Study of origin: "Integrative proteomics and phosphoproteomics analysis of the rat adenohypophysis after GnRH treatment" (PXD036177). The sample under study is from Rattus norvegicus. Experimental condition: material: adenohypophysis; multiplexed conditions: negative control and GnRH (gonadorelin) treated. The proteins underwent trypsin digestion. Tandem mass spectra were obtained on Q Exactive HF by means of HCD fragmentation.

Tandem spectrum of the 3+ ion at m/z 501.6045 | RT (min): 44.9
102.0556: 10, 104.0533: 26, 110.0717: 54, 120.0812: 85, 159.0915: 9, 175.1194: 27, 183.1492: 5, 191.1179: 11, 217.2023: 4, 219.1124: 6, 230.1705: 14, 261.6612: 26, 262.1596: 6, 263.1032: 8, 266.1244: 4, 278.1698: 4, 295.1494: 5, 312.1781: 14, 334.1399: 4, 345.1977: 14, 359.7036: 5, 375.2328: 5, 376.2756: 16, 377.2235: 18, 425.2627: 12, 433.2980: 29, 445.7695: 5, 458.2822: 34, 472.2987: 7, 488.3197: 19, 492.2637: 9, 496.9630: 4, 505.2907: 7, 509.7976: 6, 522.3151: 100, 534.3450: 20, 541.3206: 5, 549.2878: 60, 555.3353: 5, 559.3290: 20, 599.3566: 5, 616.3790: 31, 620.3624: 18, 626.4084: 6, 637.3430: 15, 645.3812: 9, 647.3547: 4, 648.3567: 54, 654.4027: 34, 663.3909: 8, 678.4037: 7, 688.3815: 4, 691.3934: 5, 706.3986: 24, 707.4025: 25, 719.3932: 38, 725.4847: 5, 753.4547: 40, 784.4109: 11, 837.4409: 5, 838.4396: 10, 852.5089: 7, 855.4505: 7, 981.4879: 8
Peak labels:
175.12 → y_1
312.18 → y_2
425.26 → y_3
522.32 → y_4
261.66 → y_4(2+)
637.34 → y_5
784.41 → y_6
855.45 → y_7
345.20 → b_1
492.26 → b_2
549.29 → b_3
648.36 → b_4
719.39 → b_5
981.49 → b_7
295.15 → y_2-NH3
505.29 → y_4-NH3
837.44 → y_7-H2O
620.36 → a_4
691.39 → a_5
191.12 → AF-CO internal
219.11 → AF internal
263.10 → FD internal
334.14 → AFD internal
110.07 → imm H
120.08 → imm F
230.17 → whole tag
Rank 1: (+229.16)-DFGVAFDPLHR 99%
Mods: a TMT 6/10/11-plex tag on the N-terminus
Monoisotopic mass: 1501.7881 Da
Precursor error: +2.4 ppm
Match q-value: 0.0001
Source protein: Spectrin repeat containing, nuclear envelope family member 3 (Syne3, A0ABK0KWW8)
Protein positions: 551-561
Taxon: Rattus norvegicus
Measured neutral mass: 1501.792 Da
Looks chimeric with: (+229.16)-LESFMETGK(+229.16) (3+), giving y_1 376.28, y_2 433.30, b_2 472.30, y_3 534.35, b_3 559.33, y_4 663.39, b_4 706.40